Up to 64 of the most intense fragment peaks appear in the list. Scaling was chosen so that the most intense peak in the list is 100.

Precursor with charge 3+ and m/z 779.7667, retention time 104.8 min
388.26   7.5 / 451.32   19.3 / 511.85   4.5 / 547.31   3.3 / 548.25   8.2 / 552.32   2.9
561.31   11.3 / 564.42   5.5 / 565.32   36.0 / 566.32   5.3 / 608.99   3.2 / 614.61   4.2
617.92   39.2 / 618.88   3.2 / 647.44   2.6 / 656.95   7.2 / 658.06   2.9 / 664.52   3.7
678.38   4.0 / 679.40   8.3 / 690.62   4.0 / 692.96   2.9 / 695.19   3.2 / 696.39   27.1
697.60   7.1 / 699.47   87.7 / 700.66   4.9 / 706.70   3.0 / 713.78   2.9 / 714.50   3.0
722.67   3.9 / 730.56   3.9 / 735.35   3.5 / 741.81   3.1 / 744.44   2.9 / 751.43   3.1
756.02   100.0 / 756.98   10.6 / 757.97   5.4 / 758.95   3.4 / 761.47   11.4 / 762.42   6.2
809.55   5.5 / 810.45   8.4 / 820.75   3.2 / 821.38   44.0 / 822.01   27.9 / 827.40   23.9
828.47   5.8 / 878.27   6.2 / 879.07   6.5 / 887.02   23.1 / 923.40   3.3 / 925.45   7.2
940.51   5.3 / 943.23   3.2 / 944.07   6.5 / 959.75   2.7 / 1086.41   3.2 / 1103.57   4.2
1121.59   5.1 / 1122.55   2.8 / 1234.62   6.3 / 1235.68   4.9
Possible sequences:
  [TMTpro]-SAAIYN[Deamidated]PVIYIMMNK[TMTpro] - 98%
Formula: C95[13C]14H175N19[15N]4O28S2; Cleavages seen: 11 of 14; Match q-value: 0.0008; Observed mass: 2336.278 Da
Identified fragments: {"451.32": "y1", "565.32": "y2", "696.39": "y3", "827.40": "y4", "940.51": "y5", "647.44": "b4", "810.45": "b5", "925.45": "b6", "511.85": "b7++", "1121.59": "b8", "561.31": "b8++", "1234.62": "b9", "617.92": "b9++", "699.47": "b10++", "756.02": "b11++", "821.38": "b12++", "887.02": "b13++", "944.07": "b14++", "547.31": "y2-H2O", "548.25": "y2-NH3", "678.38": "y3-H2O", "679.40": "y3-NH3", "566.32": "y2 M+1", "828.47": "y4 M+1", "1122.55": "b8 M+1", "1235.68": "b9 M+1"}

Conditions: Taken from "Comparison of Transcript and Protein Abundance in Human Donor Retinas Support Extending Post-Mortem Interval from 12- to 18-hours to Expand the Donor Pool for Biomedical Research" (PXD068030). Sample from Homo sapiens. Conditions of this sample: material: retina (macular punch inferior to fovea); mixed in multiplex: post-mortem interval 12 h and 18 h, 7 donors; fraction: high pH fraction 34% acetonitrile. The enzyme used for digestion was trypsin. Acquired on Orbitrap Eclipse with CID. Fragment tolerance: 0.5 m/z.